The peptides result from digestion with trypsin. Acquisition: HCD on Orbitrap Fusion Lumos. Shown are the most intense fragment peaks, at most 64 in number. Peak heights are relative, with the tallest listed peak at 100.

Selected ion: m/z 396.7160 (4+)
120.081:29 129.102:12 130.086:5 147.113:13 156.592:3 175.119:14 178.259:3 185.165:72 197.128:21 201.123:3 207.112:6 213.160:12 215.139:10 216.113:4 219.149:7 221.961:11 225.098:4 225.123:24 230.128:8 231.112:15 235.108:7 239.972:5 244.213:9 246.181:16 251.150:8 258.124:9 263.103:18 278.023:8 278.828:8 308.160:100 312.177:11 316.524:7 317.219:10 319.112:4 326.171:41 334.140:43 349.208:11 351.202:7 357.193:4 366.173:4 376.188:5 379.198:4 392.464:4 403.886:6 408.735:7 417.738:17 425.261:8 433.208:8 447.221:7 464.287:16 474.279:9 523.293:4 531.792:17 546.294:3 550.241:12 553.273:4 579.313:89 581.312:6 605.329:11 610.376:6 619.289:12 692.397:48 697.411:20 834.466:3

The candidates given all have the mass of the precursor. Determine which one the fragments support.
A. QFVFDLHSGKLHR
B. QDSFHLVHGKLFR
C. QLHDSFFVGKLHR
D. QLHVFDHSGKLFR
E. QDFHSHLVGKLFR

It's A: QFVFDLHSGKLHR. Matching b and y ions: 15 for A, 1 for B, 5 for C, 1 for D and 2 for E.

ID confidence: 0.99
Identified fragments: y1 at 175.12, y2 at 312.18, y2^2+ at 156.59, y3 at 425.26, y5 at 610.38, y6 at 697.41, y6^2+ at 349.21, y7 at 834.47, y7^2+ at 417.74, y7^3+ at 278.83, y8^2+ at 474.28, y8^3+ at 316.52, y9^2+ at 531.79, y10^2+ at 605.33, y10^3+ at 403.89, y7-H2O^2+ at 408.74, b2-H2O at 258.12, b3-H2O at 357.19, b5-H2O at 619.29, precursor-NH3^4+ at 392.46, internal FDL at 376.19, imm. F at 120.08